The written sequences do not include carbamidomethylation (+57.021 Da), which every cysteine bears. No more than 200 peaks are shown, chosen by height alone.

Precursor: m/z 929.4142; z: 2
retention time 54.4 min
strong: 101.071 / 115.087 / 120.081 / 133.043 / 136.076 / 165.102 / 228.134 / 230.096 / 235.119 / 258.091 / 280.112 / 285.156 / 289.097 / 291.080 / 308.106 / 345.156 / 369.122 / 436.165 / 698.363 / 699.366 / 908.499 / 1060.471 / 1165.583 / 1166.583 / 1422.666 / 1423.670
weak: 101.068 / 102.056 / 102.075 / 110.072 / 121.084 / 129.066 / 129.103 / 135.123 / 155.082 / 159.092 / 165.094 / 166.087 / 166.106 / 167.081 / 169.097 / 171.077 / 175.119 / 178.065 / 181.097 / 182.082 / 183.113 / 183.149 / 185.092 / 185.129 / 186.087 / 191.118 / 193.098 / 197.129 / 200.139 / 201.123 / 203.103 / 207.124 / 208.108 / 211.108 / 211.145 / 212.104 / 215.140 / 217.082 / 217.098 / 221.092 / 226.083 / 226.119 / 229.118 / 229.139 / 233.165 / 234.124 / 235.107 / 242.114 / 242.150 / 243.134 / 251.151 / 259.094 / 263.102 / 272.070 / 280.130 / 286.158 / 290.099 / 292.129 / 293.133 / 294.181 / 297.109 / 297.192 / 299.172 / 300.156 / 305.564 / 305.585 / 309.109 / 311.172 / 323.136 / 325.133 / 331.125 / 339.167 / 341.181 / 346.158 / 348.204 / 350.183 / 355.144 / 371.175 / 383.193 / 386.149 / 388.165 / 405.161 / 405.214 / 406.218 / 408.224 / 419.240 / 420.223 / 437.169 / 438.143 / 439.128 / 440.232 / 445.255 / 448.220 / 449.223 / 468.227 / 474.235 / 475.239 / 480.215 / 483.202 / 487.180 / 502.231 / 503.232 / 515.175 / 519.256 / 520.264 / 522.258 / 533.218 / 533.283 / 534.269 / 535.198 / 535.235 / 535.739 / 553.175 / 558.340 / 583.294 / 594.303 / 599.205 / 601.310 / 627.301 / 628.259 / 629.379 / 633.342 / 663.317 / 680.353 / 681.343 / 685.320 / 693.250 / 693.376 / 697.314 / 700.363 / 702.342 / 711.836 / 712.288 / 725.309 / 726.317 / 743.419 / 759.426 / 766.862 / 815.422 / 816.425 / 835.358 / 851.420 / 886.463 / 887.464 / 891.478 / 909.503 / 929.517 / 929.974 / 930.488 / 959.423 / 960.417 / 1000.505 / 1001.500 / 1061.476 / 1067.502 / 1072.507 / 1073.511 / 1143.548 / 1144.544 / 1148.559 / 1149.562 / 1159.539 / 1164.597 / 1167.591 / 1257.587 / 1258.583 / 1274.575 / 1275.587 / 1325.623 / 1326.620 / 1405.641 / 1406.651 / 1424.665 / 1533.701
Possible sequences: {"FCQPCPCPLPHLANF": "99%"}
Modified residues: only the fixed ones; Chemical formula: C83H120N22O21S3; Monoisotopic mass: 1856.8161 Da; Mass error: -1.2 ppm; Peptide ends: one end was not made by the enzyme; Residues whose order the peaks leave open: F1-C2, P6-C7, P8-L9, H11-A13
Annotated peaks:
101.07: imm. Q
102.08: imm. Q isotope
110.07: imm. H
120.08: imm. F
121.08: imm. F isotope
133.04: imm. C(cam)
166.09: y1
263.10: y2-NH3
280.11: a2
280.13: y2
299.17: LAN internal
308.11: b2
309.11: b2 isotope
348.20: LPH internal
355.14: PCP internal
371.18: CPL internal
386.15: CQP internal
419.24: PHLA internal
436.17: b3
437.17: b3 isotope
445.26: PLPH internal
468.23: PCPL internal
483.20: QPCP internal
515.18: PCPC internal
533.22: b4
533.28: PHLAN internal
558.34: PLPHL internal
583.29: y10(2+)
601.31: y5
629.38: PLPHLA internal
693.25: b5
698.36: y6
699.37: y6 isotope
700.36: y6 2nd isotope
702.34: PCPLPH internal
711.84: y12(2+)
725.31: PCPCPL internal
726.32: PCPCPL internal isotope
891.48: y8-NH3
908.50: y8
909.50: y8 isotope
1148.56: y10-NH3
1149.56: y10-NH3 isotope
1165.58: y10
1166.58: y10 isotope
1167.59: y10 2nd isotope
1325.62: y11
1326.62: y11 isotope
1405.64: y12-NH3
1406.65: y12-NH3 isotope
1422.67: y12
1423.67: y12 isotope
1424.67: y12 2nd isotope
1533.70: y13-NH3

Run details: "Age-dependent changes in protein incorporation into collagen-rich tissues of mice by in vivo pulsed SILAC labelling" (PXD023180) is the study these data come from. The specimen is from Mus musculus. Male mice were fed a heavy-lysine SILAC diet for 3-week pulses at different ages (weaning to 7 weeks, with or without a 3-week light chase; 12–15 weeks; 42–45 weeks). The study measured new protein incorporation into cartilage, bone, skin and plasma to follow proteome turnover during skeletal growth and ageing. Sample details: treatment: pulsed SILAC heavy lysine diet. The peptides come from proteins digested with trypsin. MS/MS fragmentation: HCD.